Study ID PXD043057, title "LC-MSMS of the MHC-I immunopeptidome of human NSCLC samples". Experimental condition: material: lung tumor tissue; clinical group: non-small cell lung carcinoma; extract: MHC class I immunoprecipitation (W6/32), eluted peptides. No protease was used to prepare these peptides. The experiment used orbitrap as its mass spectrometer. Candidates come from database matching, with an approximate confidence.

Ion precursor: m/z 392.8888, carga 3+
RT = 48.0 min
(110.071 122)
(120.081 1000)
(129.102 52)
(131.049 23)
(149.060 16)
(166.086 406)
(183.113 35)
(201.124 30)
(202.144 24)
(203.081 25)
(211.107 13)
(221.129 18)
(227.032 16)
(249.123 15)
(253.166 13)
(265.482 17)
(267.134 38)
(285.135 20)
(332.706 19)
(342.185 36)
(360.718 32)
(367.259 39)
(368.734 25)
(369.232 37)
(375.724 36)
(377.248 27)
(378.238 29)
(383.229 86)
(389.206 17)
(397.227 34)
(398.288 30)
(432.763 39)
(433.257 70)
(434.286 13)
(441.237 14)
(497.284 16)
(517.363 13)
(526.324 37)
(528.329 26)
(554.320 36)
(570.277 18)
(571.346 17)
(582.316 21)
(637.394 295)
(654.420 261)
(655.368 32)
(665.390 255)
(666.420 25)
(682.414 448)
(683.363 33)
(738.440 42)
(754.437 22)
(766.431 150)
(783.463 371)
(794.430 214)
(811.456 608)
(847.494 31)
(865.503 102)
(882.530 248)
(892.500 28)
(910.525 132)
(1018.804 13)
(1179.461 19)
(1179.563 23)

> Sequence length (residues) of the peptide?
Residue count: 9.

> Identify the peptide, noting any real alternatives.
1) KLRFHEVTF [99%]

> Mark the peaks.
110.07 Imm-H, 120.08 Imm-F, 166.09 y1, 183.11 int(VT-H2O), 201.12 int(VT), 249.12 y2-H2O, 267.13 y2, 285.14 int(FH), 332.71 b5-H2O++, 397.23 b6-H2O++, 398.29 b3, 441.24 int(RFH), 497.28 b8-H2O++, 528.33 b4-NH3, 554.32 int(LRFH), 570.28 int(RFHE), 654.42 a5, 665.39 b5-NH3, 682.41 b5, 783.46 a6, 794.43 b6-NH3, 811.46 b6, 882.53 a7, 910.53 b7

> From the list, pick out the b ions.
b3, b5, b6 and b7.

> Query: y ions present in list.
y1 and y2.